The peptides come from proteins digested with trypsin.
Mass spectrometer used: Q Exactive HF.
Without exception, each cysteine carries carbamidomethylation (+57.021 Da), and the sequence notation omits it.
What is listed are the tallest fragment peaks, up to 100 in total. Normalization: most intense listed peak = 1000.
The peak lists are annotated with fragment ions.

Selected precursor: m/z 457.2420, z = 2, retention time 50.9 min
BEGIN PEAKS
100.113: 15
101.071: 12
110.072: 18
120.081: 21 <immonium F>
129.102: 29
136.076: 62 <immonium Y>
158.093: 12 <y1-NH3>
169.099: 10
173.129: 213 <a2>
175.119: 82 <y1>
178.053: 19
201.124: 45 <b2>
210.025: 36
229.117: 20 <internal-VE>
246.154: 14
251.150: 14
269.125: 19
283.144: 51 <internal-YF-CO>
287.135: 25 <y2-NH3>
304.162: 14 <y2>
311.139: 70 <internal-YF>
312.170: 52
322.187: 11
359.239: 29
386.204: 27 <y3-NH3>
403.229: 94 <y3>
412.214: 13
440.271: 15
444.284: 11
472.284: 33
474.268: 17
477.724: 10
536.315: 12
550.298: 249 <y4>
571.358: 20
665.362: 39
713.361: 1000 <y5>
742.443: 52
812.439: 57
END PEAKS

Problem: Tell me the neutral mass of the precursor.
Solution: The neutral mass is 912.469 Da, from (m/z − 1.00728) × 2.

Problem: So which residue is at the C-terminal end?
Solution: Arginine (R)

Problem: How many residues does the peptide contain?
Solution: The peptide has 7 residues.

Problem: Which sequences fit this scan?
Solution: TVYFVER (99%)

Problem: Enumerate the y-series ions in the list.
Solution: y1, y2, y3, y4 and y5.